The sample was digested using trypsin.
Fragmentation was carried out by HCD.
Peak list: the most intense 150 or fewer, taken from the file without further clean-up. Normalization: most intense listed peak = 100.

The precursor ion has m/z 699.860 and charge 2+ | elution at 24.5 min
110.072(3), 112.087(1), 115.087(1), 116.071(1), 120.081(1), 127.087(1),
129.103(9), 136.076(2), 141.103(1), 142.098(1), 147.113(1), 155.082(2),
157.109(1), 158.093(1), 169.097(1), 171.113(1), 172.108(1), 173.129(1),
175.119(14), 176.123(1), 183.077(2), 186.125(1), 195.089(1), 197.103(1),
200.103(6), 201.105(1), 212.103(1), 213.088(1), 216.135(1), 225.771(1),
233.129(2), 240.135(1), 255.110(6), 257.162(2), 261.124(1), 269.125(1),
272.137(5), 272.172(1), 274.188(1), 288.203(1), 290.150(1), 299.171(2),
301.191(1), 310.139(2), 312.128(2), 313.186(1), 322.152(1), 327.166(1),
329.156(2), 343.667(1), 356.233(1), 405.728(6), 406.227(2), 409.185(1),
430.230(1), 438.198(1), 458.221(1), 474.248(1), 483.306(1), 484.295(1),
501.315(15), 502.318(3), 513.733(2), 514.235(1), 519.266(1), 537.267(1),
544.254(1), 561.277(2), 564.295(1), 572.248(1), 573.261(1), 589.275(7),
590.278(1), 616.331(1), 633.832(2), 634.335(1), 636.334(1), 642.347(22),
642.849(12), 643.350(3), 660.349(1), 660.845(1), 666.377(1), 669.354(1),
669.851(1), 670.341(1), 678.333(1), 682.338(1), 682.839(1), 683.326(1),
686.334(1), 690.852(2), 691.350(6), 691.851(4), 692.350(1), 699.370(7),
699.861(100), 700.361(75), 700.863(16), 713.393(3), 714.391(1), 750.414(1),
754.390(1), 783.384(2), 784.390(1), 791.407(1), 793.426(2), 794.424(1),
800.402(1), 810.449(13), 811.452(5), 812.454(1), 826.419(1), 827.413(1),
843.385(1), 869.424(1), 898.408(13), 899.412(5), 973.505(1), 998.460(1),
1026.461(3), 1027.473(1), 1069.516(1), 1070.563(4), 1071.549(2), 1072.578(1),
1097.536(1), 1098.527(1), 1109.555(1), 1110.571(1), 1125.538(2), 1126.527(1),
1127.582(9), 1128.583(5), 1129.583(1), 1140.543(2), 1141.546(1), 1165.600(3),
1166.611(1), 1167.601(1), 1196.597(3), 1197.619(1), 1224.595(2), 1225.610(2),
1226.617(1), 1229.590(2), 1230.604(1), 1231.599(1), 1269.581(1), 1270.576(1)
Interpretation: DRGPYPPDQVVR
ID confidence: very strong
Alternatives: nothing close
PTMs: none
Theoretical neutral mass: 1397.7052 Da
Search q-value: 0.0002
Neutral mass: 1397.705 Da
Stretches of unproven order: none
Fragment assignments:
ion	m/z
parent++	699.861
parent++ iso1	700.361
y11++	642.347
parent++ iso2	700.863
y4+	501.315
y1+	175.119
y7+	810.449
b8+	898.408
y11++ iso1	642.849
y10+	1127.582
b5+	589.275
y7++	405.728
parent-NH3++	691.350
b2-NH3+	255.110
b2+	272.137
b8+ iso1	899.412
y7+ iso1	811.452
y10+ iso1	1128.583
parent-NH3++ iso1	691.851
y9+	1070.563
b9+	1026.461
y11++ iso2	643.350
y4+ iso1	502.318
y6+	713.393
b10+	1125.538
y7++ iso1	406.227
y2-NH3+	257.162
b11+	1224.595
y11-NH3++	633.832
parent-H2O++	690.852
b7+	783.384
y7-NH3+	793.426
a5+	561.277
int(PY-CO)	233.129
int(PPD)	310.139
int(GP)	155.082
Imm-Y	136.076
b9++	513.733
b3+	329.156
b3-NH3+	312.128
Imm-R-NH3	112.087
y1-NH3+	158.093
a10+	1097.536
int(PPDQ)	438.198
y8+	973.505
b9+ iso1	1027.473
b5+ iso1	590.278
b6++	343.667
b5-NH3+	572.248
y10+ iso2	1129.583
y6+ iso1	714.391
parent-NH3++ iso2	692.350
int(GP-CO)	127.087
y11-NH3++ iso1	634.335
y1-H2O+	157.109
int(PD)	213.088
y7+ iso2	812.454
b6+	686.334
y4-H2O+	483.306
b4-NH3+	409.185
y2+	274.188
int(PPDQV)	537.267
b9++ iso1	514.235
y1+ iso1	176.123
y5+	616.331
int(PY)	261.124
y4-NH3+	484.295
int(RGPY)	474.248
y10++	564.295
b7+ iso1	784.390
y7-NH3+ iso1	794.424
y3-NH3+	356.233
int(PPDQVV)	636.334